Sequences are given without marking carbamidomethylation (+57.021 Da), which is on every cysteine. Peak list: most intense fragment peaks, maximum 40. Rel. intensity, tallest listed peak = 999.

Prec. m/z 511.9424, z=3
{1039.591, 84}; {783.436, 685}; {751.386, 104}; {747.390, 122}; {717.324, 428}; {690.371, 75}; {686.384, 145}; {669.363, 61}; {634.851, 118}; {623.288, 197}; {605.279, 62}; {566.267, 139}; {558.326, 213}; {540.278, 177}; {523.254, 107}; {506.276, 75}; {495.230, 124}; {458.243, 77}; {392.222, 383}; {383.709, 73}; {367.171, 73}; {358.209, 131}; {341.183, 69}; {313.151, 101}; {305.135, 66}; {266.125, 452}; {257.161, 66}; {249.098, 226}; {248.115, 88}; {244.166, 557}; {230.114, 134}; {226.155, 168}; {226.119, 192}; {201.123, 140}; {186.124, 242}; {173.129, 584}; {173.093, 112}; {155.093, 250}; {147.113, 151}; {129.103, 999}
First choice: HQTQAGKPQSLNPK
Estimated confidence: confident
Elemental formula: C65H108N22O21
Theoretical neutral mass: 1532.8059 Da
Error: -0.4 ppm
Matched intensity: 84%
Bond coverage: 11 of 13
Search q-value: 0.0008
Source protein: Beta-crystallin B2 (CRYBB2, P43320)
Location: 5-18
Precursor neutral mass: 1532.805 Da
Order taken from the database: H1-Q2, S10-L11
What each peak is:
{1039.591, 84} y10; {783.436, 685} y7; {751.386, 104} b7; {747.390, 122} unassigned; {717.324, 428} unassigned; {690.371, 75} y13-NH3²⁺; {686.384, 145} y6; {669.363, 61} y6-NH3; {634.851, 118} y12²⁺; {623.288, 197} b6; {605.279, 62} b6-H2O; {566.267, 139} b5; {558.326, 213} y5; {540.278, 177} int. PQSLN; {523.254, 107} unassigned; {506.276, 75} unassigned; {495.230, 124} b4; {458.243, 77} unassigned; {392.222, 383} y7²⁺; {383.709, 73} y7-NH3²⁺; {367.171, 73} b3; {358.209, 131} y3; {341.183, 69} y3-NH3; {313.151, 101} int. PQS; {305.135, 66} unassigned; {266.125, 452} b2; {257.161, 66} int. AGK; {249.098, 226} b2-NH3; {248.115, 88} unassigned; {244.166, 557} y2; {230.114, 134} int. QT; {226.155, 168} y2-H2O; {226.119, 192} int. PQ; {201.123, 140} int. SL; {186.124, 242} int. GK; {173.129, 584} int. SL-CO; {173.093, 112} unassigned; {155.093, 250} unassigned; {147.113, 151} y1; {129.103, 999} y1-H2O

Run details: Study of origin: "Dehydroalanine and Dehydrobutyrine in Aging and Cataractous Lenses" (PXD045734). Derived from Homo sapiens. Sample details: material: lens fiber cells; extract: urea-insoluble fraction. Proteins were proteolysed with trypsin. Mass spectrometer Q Exactive, fragmentation HCD.